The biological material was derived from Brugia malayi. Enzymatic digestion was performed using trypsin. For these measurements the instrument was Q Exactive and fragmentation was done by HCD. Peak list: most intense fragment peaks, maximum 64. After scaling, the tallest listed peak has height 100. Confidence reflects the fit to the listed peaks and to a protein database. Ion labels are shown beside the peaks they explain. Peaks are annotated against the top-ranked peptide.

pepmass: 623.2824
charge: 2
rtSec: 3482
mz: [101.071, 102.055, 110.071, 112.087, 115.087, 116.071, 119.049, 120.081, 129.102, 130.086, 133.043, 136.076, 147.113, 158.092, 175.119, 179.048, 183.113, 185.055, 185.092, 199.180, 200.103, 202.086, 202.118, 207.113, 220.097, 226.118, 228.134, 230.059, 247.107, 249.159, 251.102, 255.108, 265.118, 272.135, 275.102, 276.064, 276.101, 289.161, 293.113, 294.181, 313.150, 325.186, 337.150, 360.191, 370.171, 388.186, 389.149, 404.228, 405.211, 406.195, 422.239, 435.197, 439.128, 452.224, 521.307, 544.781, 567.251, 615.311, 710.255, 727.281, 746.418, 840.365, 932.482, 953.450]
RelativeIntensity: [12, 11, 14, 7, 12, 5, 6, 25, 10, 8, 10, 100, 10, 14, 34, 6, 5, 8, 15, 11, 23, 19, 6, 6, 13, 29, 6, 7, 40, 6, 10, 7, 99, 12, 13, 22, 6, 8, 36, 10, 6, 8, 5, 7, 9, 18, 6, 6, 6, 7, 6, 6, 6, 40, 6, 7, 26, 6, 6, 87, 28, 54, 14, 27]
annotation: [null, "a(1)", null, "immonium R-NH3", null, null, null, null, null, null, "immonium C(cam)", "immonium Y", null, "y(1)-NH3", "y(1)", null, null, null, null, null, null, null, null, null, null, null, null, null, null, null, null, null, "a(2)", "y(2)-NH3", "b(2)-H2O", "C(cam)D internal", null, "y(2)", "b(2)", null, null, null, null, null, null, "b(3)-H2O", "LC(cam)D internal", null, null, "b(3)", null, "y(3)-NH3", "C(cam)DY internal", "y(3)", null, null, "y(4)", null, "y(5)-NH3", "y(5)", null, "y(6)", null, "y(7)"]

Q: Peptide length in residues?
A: It contains 9 residues.

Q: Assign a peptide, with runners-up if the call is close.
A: EYLLC(cam)DYNR
Certainty: very high
Also possible: n/a

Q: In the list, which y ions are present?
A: y1, y2, y3, y4, y5, y6 and y7.